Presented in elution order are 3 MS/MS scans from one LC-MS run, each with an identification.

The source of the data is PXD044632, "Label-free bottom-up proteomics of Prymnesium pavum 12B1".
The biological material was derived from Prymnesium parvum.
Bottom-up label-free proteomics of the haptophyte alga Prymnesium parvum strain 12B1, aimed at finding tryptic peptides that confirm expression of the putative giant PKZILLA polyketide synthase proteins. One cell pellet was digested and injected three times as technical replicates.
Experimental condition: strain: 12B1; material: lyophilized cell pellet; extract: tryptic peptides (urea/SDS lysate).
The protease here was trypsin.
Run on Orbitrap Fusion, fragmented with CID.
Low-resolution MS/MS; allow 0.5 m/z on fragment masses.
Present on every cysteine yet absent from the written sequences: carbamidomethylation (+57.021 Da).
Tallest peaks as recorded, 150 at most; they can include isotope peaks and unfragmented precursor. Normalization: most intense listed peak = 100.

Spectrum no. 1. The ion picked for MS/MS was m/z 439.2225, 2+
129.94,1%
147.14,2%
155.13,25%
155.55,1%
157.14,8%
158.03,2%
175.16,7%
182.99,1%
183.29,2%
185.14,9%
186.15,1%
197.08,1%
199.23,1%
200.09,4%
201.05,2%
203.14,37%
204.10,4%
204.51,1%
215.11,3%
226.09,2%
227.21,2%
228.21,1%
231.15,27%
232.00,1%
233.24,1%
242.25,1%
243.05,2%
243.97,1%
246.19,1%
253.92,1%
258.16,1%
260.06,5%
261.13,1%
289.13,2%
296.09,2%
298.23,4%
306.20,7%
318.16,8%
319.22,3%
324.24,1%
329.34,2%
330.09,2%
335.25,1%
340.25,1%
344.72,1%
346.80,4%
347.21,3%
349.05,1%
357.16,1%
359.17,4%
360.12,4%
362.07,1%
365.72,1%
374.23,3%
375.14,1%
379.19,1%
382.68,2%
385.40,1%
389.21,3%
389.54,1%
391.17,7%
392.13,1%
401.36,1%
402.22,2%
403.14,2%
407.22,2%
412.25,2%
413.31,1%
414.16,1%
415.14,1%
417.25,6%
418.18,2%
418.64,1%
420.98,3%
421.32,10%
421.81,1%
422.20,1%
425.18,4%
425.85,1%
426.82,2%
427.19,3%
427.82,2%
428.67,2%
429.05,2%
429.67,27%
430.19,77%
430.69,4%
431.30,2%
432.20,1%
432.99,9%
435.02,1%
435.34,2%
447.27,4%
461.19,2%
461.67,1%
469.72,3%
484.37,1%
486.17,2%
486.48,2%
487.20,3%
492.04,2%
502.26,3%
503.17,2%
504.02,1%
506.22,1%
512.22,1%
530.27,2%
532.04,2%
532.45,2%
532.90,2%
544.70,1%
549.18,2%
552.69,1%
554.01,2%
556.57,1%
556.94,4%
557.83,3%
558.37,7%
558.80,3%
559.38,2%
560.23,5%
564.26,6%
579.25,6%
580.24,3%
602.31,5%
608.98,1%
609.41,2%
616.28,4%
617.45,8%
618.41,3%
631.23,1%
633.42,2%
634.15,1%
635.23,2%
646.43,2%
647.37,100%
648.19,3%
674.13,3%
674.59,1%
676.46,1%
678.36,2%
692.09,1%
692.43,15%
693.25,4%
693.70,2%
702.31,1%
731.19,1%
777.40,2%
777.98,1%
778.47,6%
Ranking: {"VMSLQDGK": "very strong"}
Calculated mass: 876.4375 Da | Intensity explained: 39% | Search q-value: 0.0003 | Residues whose order the peaks leave open: D6-K8
Explained peaks: 203.14 is a(2), 231.15 is b(2), 318.16 is b(3), 319.22 is y(3), 430.19 is precursor-H2O++, 447.27 is y(4), 647.37 is y(6), 648.19 is y(6) 13C, 778.47 is y(7)

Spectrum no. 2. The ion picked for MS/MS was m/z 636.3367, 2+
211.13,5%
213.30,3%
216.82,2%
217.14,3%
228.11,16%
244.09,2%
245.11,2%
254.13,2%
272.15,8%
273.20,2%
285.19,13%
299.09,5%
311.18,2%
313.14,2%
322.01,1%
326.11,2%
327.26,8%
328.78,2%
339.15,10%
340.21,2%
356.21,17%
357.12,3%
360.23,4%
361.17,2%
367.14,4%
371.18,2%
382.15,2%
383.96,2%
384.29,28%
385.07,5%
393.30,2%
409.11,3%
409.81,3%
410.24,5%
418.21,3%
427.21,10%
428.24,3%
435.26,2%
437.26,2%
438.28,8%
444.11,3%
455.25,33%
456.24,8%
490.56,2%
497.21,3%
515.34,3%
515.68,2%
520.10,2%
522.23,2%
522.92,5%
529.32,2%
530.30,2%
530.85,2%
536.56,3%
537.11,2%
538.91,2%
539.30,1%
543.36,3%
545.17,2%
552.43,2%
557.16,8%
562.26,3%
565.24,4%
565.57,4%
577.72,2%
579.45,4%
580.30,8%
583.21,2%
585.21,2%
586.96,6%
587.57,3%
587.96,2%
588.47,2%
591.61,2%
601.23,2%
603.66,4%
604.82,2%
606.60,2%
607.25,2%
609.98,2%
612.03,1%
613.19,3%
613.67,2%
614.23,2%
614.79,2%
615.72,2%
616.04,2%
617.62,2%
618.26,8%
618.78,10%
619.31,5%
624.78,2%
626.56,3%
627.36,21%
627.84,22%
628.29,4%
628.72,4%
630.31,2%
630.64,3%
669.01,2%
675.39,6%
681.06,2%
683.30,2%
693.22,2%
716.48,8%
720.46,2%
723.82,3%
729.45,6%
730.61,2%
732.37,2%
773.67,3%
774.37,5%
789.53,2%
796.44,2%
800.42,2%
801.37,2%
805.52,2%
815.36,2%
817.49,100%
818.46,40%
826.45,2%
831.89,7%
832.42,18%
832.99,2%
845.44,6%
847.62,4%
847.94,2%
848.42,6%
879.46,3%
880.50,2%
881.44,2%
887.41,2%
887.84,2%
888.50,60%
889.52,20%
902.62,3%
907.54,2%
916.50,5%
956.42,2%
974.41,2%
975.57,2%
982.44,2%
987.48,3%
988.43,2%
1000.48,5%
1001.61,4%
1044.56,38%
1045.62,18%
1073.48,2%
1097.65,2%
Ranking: {"VQGVAPPTEAFR": "very strong"}
Calculated mass: 1270.6670 Da | Intensity explained: 52% | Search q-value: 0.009 | Residues whose order the peaks leave open: V1-Q2, P7-E9, A10-R12
Explained peaks: 211.13 is b(2)-NH3, 228.11 is b(2), 285.19 is b(3), 356.21 is a(4), 367.14 is b(4)-NH3, 384.29 is b(4), 427.21 is a(5), 437.26 is b(5)-H2O, 438.28 is b(5)-NH3, 455.25 is b(5), 456.24 is b(5) 13C, 552.43 is b(6), 627.36 is precursor-H2O++, 720.46 is y(6), 817.49 is y(7), 818.46 is y(7) 13C, 879.46 is b(9), 880.50 is b(9) 13C, 888.50 is y(8), 889.52 is y(8) 13C, 987.48 is y(9), 988.43 is y(9) 13C, 1044.56 is y(10), 1045.62 is y(10) 13C

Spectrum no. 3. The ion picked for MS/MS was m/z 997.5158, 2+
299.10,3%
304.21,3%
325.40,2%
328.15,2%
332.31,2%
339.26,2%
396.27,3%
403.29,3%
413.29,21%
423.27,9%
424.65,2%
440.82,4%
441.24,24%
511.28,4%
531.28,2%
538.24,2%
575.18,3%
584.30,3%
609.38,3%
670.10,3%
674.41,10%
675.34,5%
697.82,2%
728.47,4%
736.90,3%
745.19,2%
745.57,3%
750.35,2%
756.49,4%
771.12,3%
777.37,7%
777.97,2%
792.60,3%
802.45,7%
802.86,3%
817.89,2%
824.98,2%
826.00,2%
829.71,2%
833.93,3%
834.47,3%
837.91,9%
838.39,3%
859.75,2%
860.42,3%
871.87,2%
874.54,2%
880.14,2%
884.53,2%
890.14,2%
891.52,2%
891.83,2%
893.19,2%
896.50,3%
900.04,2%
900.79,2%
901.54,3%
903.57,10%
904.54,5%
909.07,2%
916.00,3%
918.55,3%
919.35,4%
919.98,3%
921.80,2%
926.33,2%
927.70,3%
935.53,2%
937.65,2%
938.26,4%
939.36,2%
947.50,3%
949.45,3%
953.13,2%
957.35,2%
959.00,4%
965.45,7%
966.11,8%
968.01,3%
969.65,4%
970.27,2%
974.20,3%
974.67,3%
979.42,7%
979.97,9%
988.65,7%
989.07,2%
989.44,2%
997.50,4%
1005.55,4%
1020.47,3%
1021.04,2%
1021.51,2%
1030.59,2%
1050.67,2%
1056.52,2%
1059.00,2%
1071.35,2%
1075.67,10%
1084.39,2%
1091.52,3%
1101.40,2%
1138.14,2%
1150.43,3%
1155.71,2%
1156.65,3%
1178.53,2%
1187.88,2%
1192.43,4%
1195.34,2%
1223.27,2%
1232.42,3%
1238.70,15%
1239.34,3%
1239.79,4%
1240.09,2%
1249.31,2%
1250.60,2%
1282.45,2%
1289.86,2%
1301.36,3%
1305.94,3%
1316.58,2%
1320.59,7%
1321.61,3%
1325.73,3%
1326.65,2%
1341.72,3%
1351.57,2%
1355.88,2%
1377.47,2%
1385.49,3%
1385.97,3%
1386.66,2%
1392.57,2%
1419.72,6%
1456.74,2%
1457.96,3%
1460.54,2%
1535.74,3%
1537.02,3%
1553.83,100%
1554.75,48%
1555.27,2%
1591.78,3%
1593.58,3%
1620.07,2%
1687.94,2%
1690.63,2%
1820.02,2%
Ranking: {"AAGAGIPAFYTATGAGTLVER": "very strong"}
Calculated mass: 1993.0269 Da | Intensity explained: 47% | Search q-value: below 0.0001 | Residues whose order the peaks leave open: A1-G5, G16-L18, E20-R21
Explained peaks: 304.21 is y(2), 328.15 is b(5), 403.29 is y(3), 413.29 is a(6), 423.27 is b(6)-H2O, 441.24 is b(6), 609.38 is b(8), 674.41 is y(6), 675.34 is y(6) 13C, 745.57 is y(7), 756.49 is b(9), 802.45 is y(8), 901.54 is b(10)-H2O, 903.57 is y(9), 904.54 is y(9) 13C, 1020.47 is b(11), 1075.67 is y(11), 1091.52 is b(12), 1238.70 is y(12), 1320.59 is b(15), 1321.61 is b(15) 13C, 1456.74 is y(14), 1535.74 is y(15)-H2O, 1553.83 is y(15), 1554.75 is y(15) 13C, 1591.78 is b(18)